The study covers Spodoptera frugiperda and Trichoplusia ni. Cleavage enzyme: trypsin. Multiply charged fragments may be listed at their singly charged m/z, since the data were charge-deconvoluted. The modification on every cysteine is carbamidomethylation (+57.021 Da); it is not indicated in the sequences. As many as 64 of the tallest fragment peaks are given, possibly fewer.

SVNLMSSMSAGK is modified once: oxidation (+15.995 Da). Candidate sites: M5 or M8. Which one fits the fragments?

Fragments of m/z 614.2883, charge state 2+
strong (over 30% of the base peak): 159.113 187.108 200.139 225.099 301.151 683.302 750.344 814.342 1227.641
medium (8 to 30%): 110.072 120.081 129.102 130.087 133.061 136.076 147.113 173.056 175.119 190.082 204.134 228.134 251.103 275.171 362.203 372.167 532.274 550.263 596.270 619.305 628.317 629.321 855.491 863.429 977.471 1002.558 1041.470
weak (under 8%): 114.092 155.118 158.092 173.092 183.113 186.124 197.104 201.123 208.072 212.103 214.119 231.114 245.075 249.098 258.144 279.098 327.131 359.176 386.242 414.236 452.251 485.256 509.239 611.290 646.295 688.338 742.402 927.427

Site = M8; peptide = SVNLMSSM[Oxidation]SAGK. Placement on M8 fits y5 at 509.239, y6 at 596.270 and y7 at 683.302; placement on M5 does not.

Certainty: 0.99
Peaks accounted for: y1-H2O 129.102 | y1-NH3 130.087 | y1 147.113 | a2 159.113 | y2-H2O 186.124 | b2 187.108 | y2 204.134 | y3-NH3 258.144 | y3 275.171 | b3 301.151 | NLM internal 359.176 | y4 362.203 | a4 386.242 | b4 414.236 | y5 509.239 | y6-CH4SO 532.274 | y6 596.270 | y7-CH4SO 619.305 | y7 683.302 | y8-CH4SO 750.344 | y8 814.342 | y9-CH4SO 863.429 | y9 927.427 | y10-CH4SO 977.471 | y10 1041.470